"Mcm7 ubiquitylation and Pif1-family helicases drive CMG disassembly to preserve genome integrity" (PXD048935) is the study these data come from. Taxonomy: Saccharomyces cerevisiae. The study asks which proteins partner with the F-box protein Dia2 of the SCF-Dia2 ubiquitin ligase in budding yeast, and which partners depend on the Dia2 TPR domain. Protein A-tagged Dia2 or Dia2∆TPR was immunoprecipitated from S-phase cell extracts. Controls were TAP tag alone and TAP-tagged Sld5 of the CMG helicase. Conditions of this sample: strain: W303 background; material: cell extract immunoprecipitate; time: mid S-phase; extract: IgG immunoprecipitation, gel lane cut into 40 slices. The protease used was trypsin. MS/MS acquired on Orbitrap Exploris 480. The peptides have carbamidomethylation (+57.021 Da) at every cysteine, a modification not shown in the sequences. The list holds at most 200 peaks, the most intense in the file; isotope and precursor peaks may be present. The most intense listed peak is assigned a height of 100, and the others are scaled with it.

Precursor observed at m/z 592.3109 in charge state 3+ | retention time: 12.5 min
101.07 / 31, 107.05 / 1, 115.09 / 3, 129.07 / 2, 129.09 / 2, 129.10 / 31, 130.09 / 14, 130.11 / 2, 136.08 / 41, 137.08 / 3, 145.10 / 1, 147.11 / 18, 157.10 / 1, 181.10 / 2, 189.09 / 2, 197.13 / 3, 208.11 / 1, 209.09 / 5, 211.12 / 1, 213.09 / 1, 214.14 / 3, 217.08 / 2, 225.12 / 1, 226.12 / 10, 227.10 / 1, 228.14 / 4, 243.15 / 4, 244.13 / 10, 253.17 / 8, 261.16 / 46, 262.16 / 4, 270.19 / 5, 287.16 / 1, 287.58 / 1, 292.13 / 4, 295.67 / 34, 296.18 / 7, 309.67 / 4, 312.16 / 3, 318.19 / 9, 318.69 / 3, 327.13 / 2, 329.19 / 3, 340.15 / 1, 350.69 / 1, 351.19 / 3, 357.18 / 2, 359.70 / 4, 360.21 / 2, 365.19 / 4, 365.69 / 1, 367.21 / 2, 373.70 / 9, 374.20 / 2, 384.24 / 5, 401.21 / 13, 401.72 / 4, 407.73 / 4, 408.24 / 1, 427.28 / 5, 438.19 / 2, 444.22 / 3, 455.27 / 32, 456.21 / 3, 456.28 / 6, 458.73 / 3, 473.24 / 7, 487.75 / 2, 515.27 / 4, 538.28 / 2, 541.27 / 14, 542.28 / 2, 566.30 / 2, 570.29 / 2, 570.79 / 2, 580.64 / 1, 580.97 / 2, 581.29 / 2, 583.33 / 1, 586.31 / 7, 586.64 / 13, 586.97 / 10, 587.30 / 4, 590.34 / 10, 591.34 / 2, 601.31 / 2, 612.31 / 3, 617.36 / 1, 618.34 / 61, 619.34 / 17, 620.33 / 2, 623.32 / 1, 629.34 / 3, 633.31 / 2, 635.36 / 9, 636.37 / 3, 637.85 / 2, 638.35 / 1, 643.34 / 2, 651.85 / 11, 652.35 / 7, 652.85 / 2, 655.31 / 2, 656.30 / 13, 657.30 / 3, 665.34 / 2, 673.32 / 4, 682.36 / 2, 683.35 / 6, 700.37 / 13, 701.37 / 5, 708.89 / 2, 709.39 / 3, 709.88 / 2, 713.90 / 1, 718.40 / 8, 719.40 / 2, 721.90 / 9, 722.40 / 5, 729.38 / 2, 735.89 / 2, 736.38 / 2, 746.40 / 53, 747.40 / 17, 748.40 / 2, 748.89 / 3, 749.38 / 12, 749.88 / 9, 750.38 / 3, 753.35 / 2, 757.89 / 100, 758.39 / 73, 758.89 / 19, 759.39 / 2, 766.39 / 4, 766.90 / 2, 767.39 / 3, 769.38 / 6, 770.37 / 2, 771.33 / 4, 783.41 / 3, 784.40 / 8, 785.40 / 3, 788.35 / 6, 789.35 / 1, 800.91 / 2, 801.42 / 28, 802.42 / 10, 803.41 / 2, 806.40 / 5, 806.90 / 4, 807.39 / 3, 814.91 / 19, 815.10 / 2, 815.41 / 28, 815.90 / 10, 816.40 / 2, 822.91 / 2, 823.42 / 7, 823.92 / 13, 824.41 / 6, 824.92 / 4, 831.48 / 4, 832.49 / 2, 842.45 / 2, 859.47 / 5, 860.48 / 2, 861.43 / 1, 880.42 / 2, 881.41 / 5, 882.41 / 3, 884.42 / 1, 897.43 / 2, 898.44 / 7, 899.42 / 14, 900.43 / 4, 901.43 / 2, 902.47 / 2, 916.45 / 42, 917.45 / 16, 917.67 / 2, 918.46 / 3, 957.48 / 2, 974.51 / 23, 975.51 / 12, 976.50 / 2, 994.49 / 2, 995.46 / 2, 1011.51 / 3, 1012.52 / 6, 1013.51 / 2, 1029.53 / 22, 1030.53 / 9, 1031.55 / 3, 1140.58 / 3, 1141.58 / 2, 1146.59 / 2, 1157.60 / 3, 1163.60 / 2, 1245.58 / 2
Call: IRNAYQLDTARPDNK - 99%
Calculated monoisotopic mass: 1773.9122 Da
Bond coverage: 12 of 14
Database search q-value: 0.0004
From protein: Protein DIA2 (DIA2, Q08496)
Residues: 56-70
Organism: Saccharomyces cerevisiae
Precursor neutral mass: 1773.911 Da
Explained peaks:
147.11,y1
261.16,y2
473.24,y4
629.34,y5
700.37,y6
350.69,y6++
801.42,y7
401.21,y7++
916.45,y8
458.73,y8++
1029.53,y9
515.27,y9++
1157.60,y10
270.19,b2
384.24,b3
455.27,b4
228.14,b4++
618.34,b5
309.67,b5++
746.40,b6
373.70,b6++
859.47,b7
974.51,b8
487.75,b8++
538.28,b9++
1146.59,b10
651.85,b11++
757.89,b13++
814.91,b14++
129.10,y1-H2O
130.09,y1-NH3
243.15,y2-H2O
244.13,y2-NH3
456.21,y4-NH3
612.31,y5-NH3
682.36,y6-H2O
683.35,y6-NH3
783.41,y7-H2O
784.40,y7-NH3
898.44,y8-H2O
899.42,y8-NH3
1011.51,y9-H2O
570.29,y10-H2O++
570.79,y10-NH3++
822.91,y14-NH3++
253.17,b2-NH3
367.21,b3-NH3
601.31,b5-NH3
729.38,b6-NH3
365.19,b6-NH3++
842.45,b7-NH3
957.48,b8-NH3
643.34,b11-NH3++
748.89,b13-H2O++
749.38,b13-NH3++
806.40,b14-NH3++
427.28,a4
590.34,a5
718.40,a6
586.31,p-H2O+++
586.64,p-NH3+++
189.09,internal-DT-CO
213.09,internal-PD
217.08,internal-DT
292.13,internal-YQ
327.13,internal-PDN
329.19,internal-TAR
357.18,internal-QLD
444.22,internal-DTAR
101.07,Imm-Q
136.08,Imm-Y
130.11,y1-H2O isotope
137.08,Imm-Y isotope
262.16,y2 isotope
374.20,b6++ isotope
401.72,y7++ isotope
456.28,b4 isotope
586.97,p-NH3+++ isotope
587.30,p-NH3+++ 2nd isotope
591.34,a5 isotope
619.34,b5 isotope
652.35,b11++ isotope
652.85,b11++ 2nd isotope
701.37,y6 isotope
719.40,a6 isotope
747.40,b6 isotope
748.40,b6 2nd isotope
749.88,b13-NH3++ isotope
750.38,b13-NH3++ 2nd isotope
758.39,b13++ isotope
758.89,b13++ 2nd isotope
759.39,b13++ 3rd isotope
785.40,y7-NH3 isotope
802.42,y7 isotope
806.90,b14-NH3++ isotope
815.41,b14++ isotope
860.48,b7 isotope
900.43,y8-NH3 isotope
901.43,y8-NH3 2nd isotope
917.45,y8 isotope
918.46,y8 2nd isotope
975.51,b8 isotope
1030.53,y9 isotope
1031.55,y9 2nd isotope